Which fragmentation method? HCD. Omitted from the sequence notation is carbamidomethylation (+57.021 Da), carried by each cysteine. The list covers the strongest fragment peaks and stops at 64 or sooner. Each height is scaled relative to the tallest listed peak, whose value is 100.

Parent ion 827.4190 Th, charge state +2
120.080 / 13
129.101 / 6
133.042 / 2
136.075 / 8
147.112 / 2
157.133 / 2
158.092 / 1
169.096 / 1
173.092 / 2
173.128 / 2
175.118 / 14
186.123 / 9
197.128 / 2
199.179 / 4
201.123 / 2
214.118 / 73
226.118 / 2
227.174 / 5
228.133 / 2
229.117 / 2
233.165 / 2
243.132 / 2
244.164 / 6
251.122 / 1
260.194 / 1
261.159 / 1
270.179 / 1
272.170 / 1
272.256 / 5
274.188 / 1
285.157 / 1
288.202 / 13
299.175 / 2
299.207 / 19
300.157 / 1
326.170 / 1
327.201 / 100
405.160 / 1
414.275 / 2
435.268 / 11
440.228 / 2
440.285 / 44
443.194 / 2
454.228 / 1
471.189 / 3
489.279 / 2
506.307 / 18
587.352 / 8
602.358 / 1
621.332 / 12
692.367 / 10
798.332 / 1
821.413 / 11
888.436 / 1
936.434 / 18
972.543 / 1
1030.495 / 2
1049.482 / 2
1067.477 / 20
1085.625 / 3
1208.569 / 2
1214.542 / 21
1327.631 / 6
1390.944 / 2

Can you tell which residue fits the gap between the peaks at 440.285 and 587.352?
The interval measures 147.067 and matches phenylalanine (F), residue mass 147.068.

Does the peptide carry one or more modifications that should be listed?
Yes, as follows: carbamylation on the N-terminus.

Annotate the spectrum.
ion	m/z
b3	327.20
b2	214.12
b4	440.29
y10	1214.54
y9	1067.48
a3	299.21
y8	936.43
y4	506.31
y1	175.12
y2	288.20
immonium F	120.08
y5	621.33
y7	821.41
y3	435.27
y6	692.37
a2	186.12
b5	587.35
y11	1327.63
internal LL	227.17
internal LL-28	199.18
y4-17	489.28
internal LF-28	233.17
y1-17	158.09
internal LF	261.16

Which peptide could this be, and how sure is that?
[+43.0058]-GLLLFMDEADAFLR, probability 99%

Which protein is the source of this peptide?
ATPase family AAA domain-containing protein 3B (ATAD3B, Q5T9A4), residues 405 to 418.

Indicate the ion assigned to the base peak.
The identity of the m/z 327.201 peak is b3: the first 3 residues (GLL), charge 1+.